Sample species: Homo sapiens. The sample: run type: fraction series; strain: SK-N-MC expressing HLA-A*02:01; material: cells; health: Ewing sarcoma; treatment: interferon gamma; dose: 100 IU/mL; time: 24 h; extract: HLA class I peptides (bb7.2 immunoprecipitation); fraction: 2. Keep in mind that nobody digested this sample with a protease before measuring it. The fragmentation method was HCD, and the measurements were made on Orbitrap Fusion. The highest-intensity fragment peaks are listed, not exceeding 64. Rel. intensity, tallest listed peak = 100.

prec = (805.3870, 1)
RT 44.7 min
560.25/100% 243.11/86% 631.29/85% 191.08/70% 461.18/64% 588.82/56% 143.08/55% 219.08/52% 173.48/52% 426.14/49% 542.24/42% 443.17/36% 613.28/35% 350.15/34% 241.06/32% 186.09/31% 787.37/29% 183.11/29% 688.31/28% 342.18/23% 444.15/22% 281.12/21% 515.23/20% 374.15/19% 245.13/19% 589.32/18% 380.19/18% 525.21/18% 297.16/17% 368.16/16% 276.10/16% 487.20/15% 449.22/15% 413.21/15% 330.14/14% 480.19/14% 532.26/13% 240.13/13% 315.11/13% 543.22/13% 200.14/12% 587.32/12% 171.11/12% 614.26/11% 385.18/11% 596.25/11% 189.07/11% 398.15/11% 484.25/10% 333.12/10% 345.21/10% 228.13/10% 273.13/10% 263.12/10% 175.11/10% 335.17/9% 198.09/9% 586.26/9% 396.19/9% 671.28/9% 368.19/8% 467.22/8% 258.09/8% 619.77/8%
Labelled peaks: 175.11 is y2 +GV | 345.21 is y4 +VA | 587.32 is y7 +GGQ | 219.08 is b2 +SM | 276.10 is b3 +G | 333.12 is b4 +G | 461.18 is b5 +Q | 560.25 is b6 +V | 631.29 is b7 +A | 688.31 is b8 +G | 228.13 is y3-H2O | 315.11 is b4-H2O | 443.17 is b5-H2O | 444.15 is b5-NH3 | 542.24 is b6-H2O | 543.22 is b6-NH3 | 613.28 is b7-H2O | 614.26 is b7-NH3 | 671.28 is b8-NH3 | 191.08 is a2 | 532.26 is a6 | 787.37 is precursor-H2O | 171.11 is int VA | 186.09 is int GQ | 189.07 is int MG | 243.11 is int GGQ | 342.18 is int GGQV | 374.15 is int MGGQ
Peptide candidates:
#1 SMGGQVAGV: 0.99
PTMs: none
Elemental formula: C32H56N10O12S
Theoretical neutral mass: 804.3800 Da
Precursor mass error: -0.3 ppm
Explained intensity: 56%
Backbone bonds with an ion: 7 of 8
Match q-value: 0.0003